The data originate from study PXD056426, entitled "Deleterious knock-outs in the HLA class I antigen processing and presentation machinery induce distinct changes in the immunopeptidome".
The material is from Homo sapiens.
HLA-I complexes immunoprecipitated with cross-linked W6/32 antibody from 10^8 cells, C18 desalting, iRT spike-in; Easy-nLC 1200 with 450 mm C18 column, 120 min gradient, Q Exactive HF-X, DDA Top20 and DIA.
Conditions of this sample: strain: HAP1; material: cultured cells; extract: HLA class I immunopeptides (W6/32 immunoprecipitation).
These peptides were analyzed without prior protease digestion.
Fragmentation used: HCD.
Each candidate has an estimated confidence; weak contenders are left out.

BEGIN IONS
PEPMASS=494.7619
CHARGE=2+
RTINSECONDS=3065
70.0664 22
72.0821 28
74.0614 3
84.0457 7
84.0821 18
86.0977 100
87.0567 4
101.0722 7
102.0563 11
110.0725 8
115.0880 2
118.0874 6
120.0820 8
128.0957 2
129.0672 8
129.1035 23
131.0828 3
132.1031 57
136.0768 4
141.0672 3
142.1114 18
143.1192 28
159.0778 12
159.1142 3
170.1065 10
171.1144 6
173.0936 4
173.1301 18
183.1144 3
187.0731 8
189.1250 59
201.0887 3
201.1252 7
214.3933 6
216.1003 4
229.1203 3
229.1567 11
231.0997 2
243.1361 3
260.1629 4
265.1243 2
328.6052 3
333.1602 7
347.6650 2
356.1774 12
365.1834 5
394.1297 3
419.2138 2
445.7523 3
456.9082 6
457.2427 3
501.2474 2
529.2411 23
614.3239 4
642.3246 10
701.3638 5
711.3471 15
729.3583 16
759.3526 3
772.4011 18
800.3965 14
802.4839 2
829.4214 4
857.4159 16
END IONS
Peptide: RENELSAGL
Posterior probability: 0.99
Chemical formula: C40H69N13O16
Calculated mass: 987.4985 Da
Mass error: +10.8 ppm
Share of listed intensity explained: 65%
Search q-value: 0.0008
Protein match: Geminin (GMNN, O75496)
Order not fixed by the main ion series: R1-E4
Annotation:
mz,ion
84.0457,imm(E-H2O)
86.0977,imm(L/I)
87.0567,imm(N)
101.0722,int. AG-CO
102.0563,imm(E)
129.0672,int. AG
131.0828,int. SA-CO
132.1031,y(1)
141.0672,int. SA-H2O
159.0778,int. SA
171.1144,y(2)-H2O
173.1301,int. LS-CO
183.1144,int. LS-H2O
189.1250,y(2)
201.1252,int. LS
216.1003,int. SAG
243.1361,int. EL
260.1629,y(3)
265.1243,b(4)++
356.1774,b(6)-H2O++
365.1834,b(6)++
501.2474,a(4)
529.2411,b(4)
614.3239,a(5)
642.3246,b(5)
701.3638,a(6)
711.3471,b(6)-H2O
729.3583,b(6)
772.4011,a(7)
800.3965,b(7)
829.4214,a(8)
857.4159,b(8)